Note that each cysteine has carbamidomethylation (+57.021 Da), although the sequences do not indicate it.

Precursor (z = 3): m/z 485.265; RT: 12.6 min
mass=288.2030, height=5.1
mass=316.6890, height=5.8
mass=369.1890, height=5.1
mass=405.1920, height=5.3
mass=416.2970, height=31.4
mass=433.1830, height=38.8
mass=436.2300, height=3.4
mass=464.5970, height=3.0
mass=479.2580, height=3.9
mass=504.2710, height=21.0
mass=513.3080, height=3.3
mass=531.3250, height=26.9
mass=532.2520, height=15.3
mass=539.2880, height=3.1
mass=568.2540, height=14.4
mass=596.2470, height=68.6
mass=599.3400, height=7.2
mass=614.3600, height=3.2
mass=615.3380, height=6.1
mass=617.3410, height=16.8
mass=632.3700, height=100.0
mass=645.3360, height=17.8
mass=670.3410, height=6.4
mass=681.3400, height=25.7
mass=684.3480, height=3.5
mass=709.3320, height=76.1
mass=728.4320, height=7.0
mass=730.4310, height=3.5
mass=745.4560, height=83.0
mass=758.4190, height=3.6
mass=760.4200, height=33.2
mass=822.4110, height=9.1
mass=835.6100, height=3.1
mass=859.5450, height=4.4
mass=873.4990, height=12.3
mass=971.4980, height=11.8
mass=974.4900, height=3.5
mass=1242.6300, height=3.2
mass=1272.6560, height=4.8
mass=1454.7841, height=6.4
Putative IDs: {"RM(+15.99)EYILTDIRK": "99%"}
Elemental formula: C63H108N18O19S
Intensity explained: 78%
Bonds covered: 6 of 10
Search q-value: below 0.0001
Precursor neutral mass: 1452.773 Da
Matched peaks: 316.6890 [y5++], 369.1890 [b3-CH4SO], 405.1920 [a3], 416.2970 [y3], 433.1830 [b3], 479.2580 [precursor-H2O+++], 513.3080 [y4-H2O], 531.3250 [y4], 532.2520 [b4-CH4SO], 568.2540 [a4], 596.2470 [b4], 614.3600 [y5-H2O], 615.3380 [y5-NH3], 632.3700 [y5], 645.3360 [b10-H2O++], 681.3400 [a5], 709.3320 [b5], 728.4320 [y6-NH3], 745.4560 [y6], 758.4190 [b6-CH4SO], 822.4110 [b6], 974.4900 [b8-CH4SO]

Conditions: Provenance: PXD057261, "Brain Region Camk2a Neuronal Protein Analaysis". The sample originates from Mus musculus. The sample: extract: BONCAT-labelled protein enrichment (DBCO beads). Protein cleavage by trypsin. The measurements were made on timsTOF Pro.